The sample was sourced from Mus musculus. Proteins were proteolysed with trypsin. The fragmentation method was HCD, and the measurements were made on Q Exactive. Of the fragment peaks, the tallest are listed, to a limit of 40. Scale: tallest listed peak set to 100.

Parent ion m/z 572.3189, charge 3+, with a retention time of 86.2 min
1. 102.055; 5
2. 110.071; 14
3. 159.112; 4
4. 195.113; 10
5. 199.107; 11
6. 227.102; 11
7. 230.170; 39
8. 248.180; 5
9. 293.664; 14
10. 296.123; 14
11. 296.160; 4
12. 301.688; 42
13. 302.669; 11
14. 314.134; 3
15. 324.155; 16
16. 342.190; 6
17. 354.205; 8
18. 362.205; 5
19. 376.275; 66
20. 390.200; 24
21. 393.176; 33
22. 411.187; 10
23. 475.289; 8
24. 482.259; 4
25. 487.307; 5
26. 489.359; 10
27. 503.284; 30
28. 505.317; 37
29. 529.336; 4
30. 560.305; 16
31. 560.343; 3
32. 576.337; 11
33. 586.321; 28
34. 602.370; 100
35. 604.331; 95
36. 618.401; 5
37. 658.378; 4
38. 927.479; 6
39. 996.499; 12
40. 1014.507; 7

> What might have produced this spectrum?
(+229.16)-C(+57.02)LTPPESVPEK(+229.16) (0.99)

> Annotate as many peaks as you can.
376.275: y1+
505.317: y2+
602.370: y3+
301.688: y3++
390.200: b1+
503.284: b2+
604.331: b3+
927.479: b6+
1014.507: b7+
487.307: y2-H2O+
586.321: b3-H2O+
996.499: b7-H2O+
362.205: a1+
475.289: a2+
576.337: a3+
195.113: int(PP)
199.107: int(TP)
227.102: int(PE)
296.123: int(PES-H2O)
296.160: int(TPP)
314.134: int(PES)
324.155: int(PPE)
411.187: int(PPES)
102.055: imm. E
230.170: tag ion

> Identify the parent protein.
N-acetylgalactosamine-6-sulfatase (Galns, Q571E4), residues 505 to 515.

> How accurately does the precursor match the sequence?
The calculated m/z equals 572.3198; accordingly, the error equals -1.6 ppm.